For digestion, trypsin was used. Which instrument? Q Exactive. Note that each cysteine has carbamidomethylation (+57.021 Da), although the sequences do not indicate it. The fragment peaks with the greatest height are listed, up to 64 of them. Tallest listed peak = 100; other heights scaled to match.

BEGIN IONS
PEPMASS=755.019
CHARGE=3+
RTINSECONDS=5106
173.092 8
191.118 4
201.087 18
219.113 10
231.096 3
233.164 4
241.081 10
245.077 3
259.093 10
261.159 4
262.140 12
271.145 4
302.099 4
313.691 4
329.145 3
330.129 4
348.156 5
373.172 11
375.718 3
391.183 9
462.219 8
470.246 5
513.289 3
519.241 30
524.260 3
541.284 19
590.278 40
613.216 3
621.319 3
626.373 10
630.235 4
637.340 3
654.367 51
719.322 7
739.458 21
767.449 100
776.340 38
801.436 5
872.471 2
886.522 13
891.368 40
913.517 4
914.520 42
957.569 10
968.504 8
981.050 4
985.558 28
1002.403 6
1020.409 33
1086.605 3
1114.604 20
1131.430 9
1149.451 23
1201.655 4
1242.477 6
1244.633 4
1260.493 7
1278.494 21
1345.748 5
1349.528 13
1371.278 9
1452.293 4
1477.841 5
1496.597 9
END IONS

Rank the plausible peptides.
{"ARQNALLFAEEEDGEAGAEDK": 0.99}

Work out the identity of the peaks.
  262.140 y2
  391.183 y3
  462.219 y4
  519.241 y5
  590.278 y6
  719.322 y7
  776.340 y8
  891.368 y9
  1020.409 y10
  1149.451 y11
  1278.494 y12
  1349.528 y13
  1496.597 y14
  470.246 b4
  541.284 b5
  271.145 b5 2+
  654.367 b6
  767.449 b7
  914.520 b8
  985.558 b9
  1114.604 b10
  373.172 y3-H2O
  1002.403 y10-H2O
  1260.493 y12-H2O
  524.260 b5-NH3
  637.340 b6-NH3
  375.718 b7-NH3 2+
  513.289 a5
  626.373 a6
  739.458 a7
  886.522 a8
  1086.605 a10
  173.092 int. AE-CO
  191.118 int. FA-CO
  201.087 int. AE
  219.113 int. FA
  231.096 int. EE-CO
  233.164 int. LF-CO
  241.081 int. EE-H2O
  245.077 int. ED
  259.093 int. EE
  261.159 int. LF
  302.099 int. EDG
  329.145 int. EAGA
  330.129 int. AEE
  348.156 int. FAE

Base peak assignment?
The signal at m/z 767.449 is annotated b7: the first 7 residues (ARQNALL), charge 1+.

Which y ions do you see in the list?
y2, y3, y4, y5, y6, y7, y8, y9, y10, y11, y12, y13 and y14.